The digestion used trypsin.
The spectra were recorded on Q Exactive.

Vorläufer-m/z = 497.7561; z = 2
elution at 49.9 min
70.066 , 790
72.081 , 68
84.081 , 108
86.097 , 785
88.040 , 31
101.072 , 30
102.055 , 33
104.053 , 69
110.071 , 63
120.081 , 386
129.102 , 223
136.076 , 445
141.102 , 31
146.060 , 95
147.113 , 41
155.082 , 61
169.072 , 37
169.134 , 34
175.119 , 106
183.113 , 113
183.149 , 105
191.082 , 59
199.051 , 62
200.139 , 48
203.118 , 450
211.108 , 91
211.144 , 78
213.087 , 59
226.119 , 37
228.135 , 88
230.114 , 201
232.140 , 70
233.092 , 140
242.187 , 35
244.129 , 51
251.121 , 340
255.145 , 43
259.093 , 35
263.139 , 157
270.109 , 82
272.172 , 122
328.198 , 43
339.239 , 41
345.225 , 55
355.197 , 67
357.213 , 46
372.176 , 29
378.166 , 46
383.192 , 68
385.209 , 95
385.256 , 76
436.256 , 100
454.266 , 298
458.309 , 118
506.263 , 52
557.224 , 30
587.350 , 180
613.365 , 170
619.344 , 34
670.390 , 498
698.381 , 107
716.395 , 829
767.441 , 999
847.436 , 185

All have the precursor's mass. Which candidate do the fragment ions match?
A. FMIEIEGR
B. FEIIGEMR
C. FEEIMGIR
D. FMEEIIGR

D: FMEEIIGR. Matched fragment ions of the b and y series: 4 for A, 2 for B, 3 for C and 7 for D.

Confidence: 99%
Peaks accounted for: {"immonium L/I": 86.10, "immonium E": 102.06, "immonium M": 104.05, "immonium F": 120.08, "y1": 175.12, "y2": 232.14, "a2": 251.12, "y3-17": 328.20, "y3": 345.23, "EEI internal": 372.18, "y4": 458.31, "y5": 587.35, "y6-18": 698.38, "y6": 716.40, "y7": 847.44}
Probably co-isolated: LNPGDIIPR [z=2] - b2 228.14, y2 272.17, y3 385.26, y5 613.37, y6 670.39, y7 767.44